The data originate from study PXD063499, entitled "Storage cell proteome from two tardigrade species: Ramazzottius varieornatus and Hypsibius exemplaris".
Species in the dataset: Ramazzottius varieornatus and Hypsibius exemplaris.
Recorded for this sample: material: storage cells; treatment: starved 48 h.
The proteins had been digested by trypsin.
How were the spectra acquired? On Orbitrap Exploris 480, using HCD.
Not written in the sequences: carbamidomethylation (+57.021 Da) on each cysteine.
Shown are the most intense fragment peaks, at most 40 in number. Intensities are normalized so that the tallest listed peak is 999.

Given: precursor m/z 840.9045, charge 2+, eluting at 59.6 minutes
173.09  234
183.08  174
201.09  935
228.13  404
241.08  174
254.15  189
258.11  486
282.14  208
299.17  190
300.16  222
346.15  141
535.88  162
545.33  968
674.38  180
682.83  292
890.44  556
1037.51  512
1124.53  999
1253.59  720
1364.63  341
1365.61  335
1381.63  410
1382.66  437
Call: EAVQESFDTEPTTVK - confident, 99%
Mods: none; Molecular formula: C72H113N17O29; Monoisotopic mass: 1679.7890 Da; Precursor mass error: +3.2 ppm; Intensity explained: 84%; Cleavages seen: 8 of 14; Organism: Hypsibius exemplaris; Precursor neutral mass: 1679.794 Da; Residues whose order the peaks leave open: E1-A2, D8-T9, P11-K15
Marked peaks: a2 173.09; b2-H2O 183.08; b2 201.09; int VQ 228.13; int QE 258.11; b3-H2O 282.14; int AVQ 299.17; b3 300.16; y5 545.33; y6 674.38; y12-NH3^2 682.83; y8 890.44; y9 1037.51; y10 1124.53; y11 1253.59; y12-NH3 1364.63; y12 1381.63